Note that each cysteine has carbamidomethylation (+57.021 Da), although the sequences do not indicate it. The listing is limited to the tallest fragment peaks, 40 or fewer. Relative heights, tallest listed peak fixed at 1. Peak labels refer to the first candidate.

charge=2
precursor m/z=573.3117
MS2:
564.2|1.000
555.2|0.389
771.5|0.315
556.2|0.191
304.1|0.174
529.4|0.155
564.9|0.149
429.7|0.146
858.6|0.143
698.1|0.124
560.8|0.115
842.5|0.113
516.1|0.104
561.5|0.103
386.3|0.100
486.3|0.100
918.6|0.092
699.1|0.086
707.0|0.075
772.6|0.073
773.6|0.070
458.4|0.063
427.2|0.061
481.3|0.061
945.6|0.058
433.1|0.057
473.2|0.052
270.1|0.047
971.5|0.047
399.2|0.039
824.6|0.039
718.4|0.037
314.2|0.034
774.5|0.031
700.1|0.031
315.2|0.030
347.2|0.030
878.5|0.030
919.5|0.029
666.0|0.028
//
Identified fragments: 304.1: y(2) +ER; 433.1: y(3) +E; 561.5: y(4) +K; 771.5: y(6) +PL; 386.3: y(6)²⁺; 858.6: y(7) +S; 429.7: y(7)²⁺; 842.5: b(8); 270.1: b(3)-H2O; 824.6: b(8)-H2O; 347.2: a(4); 486.3: y(8)²⁺ or b(9)²⁺; 564.2: parent-H2O²⁺; 772.6: y(6) M+1
Top candidate: SSLSPLKEER (prob. 99%)
Modified residues: none
Molecular formula: C48H84N14O18
Theoretical neutral mass: 1144.6088 Da
Bond coverage: 5 of 9
Precursor neutral mass: 1144.609 Da

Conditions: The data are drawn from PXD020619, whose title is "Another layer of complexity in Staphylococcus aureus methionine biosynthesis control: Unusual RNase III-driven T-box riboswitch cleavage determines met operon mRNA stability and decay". Taxon: Staphylococcus aureus subsp. aureus str. Newman. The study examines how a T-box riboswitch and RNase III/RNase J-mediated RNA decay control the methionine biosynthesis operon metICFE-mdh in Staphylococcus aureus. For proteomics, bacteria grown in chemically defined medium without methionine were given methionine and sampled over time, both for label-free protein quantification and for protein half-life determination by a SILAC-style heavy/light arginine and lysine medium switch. Recorded for this sample: strain: Newman; material: cells; medium: chemically defined medium without methionine; treatment: methionine addition after methionine deprivation; dose: 10 mM methionine. Digest: trypsin. Fragment m/z values are accurate only to about 0.5.